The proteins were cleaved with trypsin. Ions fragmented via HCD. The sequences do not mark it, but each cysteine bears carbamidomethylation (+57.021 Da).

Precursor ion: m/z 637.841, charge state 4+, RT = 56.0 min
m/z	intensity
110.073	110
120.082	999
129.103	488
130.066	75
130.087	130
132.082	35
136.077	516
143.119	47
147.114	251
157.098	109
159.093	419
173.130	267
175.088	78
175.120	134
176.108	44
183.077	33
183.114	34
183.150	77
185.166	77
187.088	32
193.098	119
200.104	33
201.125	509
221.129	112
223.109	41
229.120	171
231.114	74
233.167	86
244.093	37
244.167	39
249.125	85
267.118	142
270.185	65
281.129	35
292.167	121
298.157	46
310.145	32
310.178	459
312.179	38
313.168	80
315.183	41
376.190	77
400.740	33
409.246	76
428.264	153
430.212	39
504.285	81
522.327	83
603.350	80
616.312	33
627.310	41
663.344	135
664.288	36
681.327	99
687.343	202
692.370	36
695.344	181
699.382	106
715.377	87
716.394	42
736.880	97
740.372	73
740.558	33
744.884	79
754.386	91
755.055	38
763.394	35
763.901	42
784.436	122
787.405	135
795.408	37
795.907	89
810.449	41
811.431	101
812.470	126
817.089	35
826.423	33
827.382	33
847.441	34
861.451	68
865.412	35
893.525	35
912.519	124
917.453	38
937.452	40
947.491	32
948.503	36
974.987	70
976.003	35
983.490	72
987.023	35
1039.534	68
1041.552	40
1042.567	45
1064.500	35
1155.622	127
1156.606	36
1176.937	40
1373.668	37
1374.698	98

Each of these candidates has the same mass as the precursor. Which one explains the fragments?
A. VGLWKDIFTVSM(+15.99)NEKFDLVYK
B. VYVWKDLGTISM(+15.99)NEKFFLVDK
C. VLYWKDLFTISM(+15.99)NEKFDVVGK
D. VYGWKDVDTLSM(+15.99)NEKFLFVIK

Option: A; peptide: VGLWKDIFTVSM(+15.99)NEKFDLVYK. Matched b and y ions by option: 17 for A, 4 for B, 2 for C and 3 for D.

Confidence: high, 99%
Peaks accounted for:
immonium F 120.082
a2 129.103
y1-NH3 130.087
immonium Y 136.077
y1 147.114
b2 157.098
immonium W 159.093
TV-CO internal 173.130
TV-H2O internal 183.114
TV internal 201.125
FT-CO internal 221.129
DI internal 229.120
FT-H2O internal 231.114
NE internal 244.093
FT internal 249.125
b3 270.185
y2-H2O 292.167
y2 310.178
WK internal 315.183
DIF internal 376.190
y3 409.246
WKD internal 430.212
KDIF internal 504.285
y4 522.327
y11-CH4SO²⁺ 663.344
y11²⁺ 695.344
b6 699.382
y12²⁺ 744.884
b13²⁺ 754.386
y6 784.436
y13²⁺ 795.408
b7 812.470
y20³⁺ 817.089
y7 912.519
b16-H2O²⁺ 947.491
y8 1041.552
b9-H2O 1042.567
y9 1155.622